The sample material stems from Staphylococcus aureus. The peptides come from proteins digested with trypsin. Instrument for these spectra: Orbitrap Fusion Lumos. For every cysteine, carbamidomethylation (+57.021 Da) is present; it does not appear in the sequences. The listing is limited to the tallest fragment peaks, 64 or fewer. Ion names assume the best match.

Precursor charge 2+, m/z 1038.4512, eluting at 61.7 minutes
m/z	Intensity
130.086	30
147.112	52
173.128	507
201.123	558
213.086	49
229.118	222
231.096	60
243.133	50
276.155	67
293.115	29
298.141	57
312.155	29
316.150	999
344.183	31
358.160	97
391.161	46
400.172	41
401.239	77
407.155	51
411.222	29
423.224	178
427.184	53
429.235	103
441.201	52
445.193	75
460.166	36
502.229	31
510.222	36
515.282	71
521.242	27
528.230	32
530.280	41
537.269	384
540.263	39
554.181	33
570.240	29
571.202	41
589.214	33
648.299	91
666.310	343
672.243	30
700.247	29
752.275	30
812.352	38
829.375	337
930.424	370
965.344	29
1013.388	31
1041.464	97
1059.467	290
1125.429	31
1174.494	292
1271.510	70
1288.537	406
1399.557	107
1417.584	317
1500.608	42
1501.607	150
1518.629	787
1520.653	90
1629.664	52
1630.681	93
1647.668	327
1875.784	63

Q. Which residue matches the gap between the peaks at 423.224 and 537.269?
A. Delta = 114.045; match: asparagine (N) (residue mass 114.043).

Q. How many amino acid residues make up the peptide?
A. Length: 17 residues.

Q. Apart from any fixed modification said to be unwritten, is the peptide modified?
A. No, nothing to report.

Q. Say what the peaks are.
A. y1 +K at 147.112; y2 +E at 276.155; y3 +F at 423.224; y4 +N at 537.269; y5 +E at 666.310; y6 +Y at 829.375; y7 +T at 930.424; y8 +E at 1059.467; y9 +D at 1174.494; y10 +N at 1288.537; y11 +E at 1417.584; y12 +T at 1518.629; y13 +E at 1647.668; y15 +DL at 1875.784; b2 +SI at 201.123; b3 +D at 316.150; b4 +L at 429.235; y1-NH3 at 130.086; y5-H2O at 648.299; y6-NH3 at 812.352; y8-H2O at 1041.464; y10-NH3 at 1271.510; y11-H2O at 1399.557; y12-H2O at 1500.608; y12-NH3 at 1501.607; y13-H2O at 1629.664; b3-H2O at 298.141; b4-H2O at 411.222; b5-H2O at 540.263; a2 at 173.128; a4 at 401.239; ET-H2O internal at 213.086; ID internal at 229.118; ET internal at 231.096; LE internal at 243.133; YE internal at 293.115; LET internal at 344.183; DLE internal at 358.160; ENF internal at 391.161; YEN internal at 407.155; TEND internal at 460.166; y13-H2O isotope at 1630.681

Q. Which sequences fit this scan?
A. SIDLETENDETYENFEK (99%)